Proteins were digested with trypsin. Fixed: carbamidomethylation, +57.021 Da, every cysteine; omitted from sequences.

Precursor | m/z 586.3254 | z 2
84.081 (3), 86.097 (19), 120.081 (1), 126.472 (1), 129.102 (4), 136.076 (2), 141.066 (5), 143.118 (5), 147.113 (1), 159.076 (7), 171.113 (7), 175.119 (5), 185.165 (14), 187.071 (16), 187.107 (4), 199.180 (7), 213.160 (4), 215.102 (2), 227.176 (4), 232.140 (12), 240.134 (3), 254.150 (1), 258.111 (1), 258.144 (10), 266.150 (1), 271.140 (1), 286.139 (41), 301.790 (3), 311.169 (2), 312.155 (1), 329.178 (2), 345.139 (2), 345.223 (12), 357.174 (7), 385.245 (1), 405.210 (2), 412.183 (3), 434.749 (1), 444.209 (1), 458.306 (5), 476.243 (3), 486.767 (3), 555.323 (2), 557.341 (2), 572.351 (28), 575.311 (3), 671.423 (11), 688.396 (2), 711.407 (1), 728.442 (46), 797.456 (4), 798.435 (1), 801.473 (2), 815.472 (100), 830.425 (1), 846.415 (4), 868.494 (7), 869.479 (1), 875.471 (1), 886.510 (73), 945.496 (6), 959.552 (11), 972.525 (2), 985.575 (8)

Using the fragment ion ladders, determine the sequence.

For precursor m/z 586.3254 and charge 2+: neutral mass 1170.636 Da.

We read the y series from the C-terminus, starting from water plus a proton (19.018):
y1 175.119: +156.101 = R
y2 232.140: +57.021 = G
y3 345.223: +113.083 = L/I
y4 458.306: +113.083 = L/I
y5 572.351: +114.045 = N
y6 671.423: +99.072 = V
y7 728.442: +57.019 = G
y8 815.472: +87.030 = S
y9 886.510: +71.038 = A
y10 985.575: +99.065 = V
From the last y ion to the whole peptide (MH+): 186.07 = a gap consistent with W, or A + D, or E + G

For the b series, read from the N-terminus and start from a proton (1.007):
b ion 187.071: +186.064 = a gap consistent with W, or A + D, or E + G
b ion 286.139: +99.068 = V
b ion 357.174: +71.035 = A
b ion 444.209: +87.035 = S

Sequence with mass gaps: [186.064]VASGVNLLGR. Mass does not tell L from I, so L stands for either.

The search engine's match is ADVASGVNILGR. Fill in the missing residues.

186.064 Da is AD, whose residues add up to 186.064.
Total: 1170.636 Da calculated, 1170.636 Da from the precursor.

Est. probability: 99%
Ions assigned: y1+ = 175.119 | y2+ = 232.140 | y3+ = 345.223 | y4+ = 458.306 | y5+ = 572.351 | y6+ = 671.423 | y7+ = 728.442 | y8+ = 815.472 | y9+ = 886.510 | y10+ = 985.575 | b2+ = 187.071 | b3+ = 286.139 | b4+ = 357.174 | b5+ = 444.209 | y5-NH3+ = 555.323 | y7-NH3+ = 711.407 | y8-H2O+ = 797.456 | y9-H2O+ = 868.494 | y9-NH3+ = 869.479 | y9-H2O++ = 434.749 | a2+ = 159.076 | a3+ = 258.144 | int. VA-CO = 143.118 | int. VA = 171.113 | int. DV-CO = 187.107 | int. IL-CO = 199.180 | int. DV = 215.102 | int. IL = 227.176 | int. GVN = 271.140 | L/I immonium = 86.097